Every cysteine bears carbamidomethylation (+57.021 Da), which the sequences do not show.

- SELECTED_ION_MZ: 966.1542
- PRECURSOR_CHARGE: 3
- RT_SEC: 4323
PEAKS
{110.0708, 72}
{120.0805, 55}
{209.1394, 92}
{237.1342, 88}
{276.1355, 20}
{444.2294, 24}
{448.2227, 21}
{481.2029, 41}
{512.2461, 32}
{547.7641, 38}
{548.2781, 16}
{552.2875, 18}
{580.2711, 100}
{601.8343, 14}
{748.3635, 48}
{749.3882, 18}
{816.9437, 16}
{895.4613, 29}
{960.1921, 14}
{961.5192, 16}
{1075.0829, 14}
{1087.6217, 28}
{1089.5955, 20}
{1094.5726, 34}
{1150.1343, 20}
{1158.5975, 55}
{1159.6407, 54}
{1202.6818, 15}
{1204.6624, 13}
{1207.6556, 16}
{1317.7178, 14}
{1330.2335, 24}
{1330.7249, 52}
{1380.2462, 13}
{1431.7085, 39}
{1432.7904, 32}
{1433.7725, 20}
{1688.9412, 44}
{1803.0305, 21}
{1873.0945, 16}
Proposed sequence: HVEDVPAFQALGSLNDLQFFRYNSK as its M+1 isotope
Conf.: probable, 90%
Other possibilities: none close
Mods: none
Chemical formula: C132H195N35O39
Cleavages seen: 8 of 24
Protein's organism: Homo sapiens
Stretches of unproven order: H1-V2, E3-D4, P6-A7, L11-L14, N15-K25
Peak labels: 110.0708 Imm-H | 120.0805 Imm-F | 209.1394 a2 | 237.1342 b2 | 276.1355 int. FQ | 448.2227 b8++ | 481.2029 b4 | 512.2461 b9++ | 547.7641 b10++ | 580.2711 b5 | 748.3635 b7 | 1158.5975 y20++ | 1431.7085 y11

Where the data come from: Species sampled: Homo sapiens. The proteins had been digested by trypsin. The spectra were recorded with HCD fragmentation.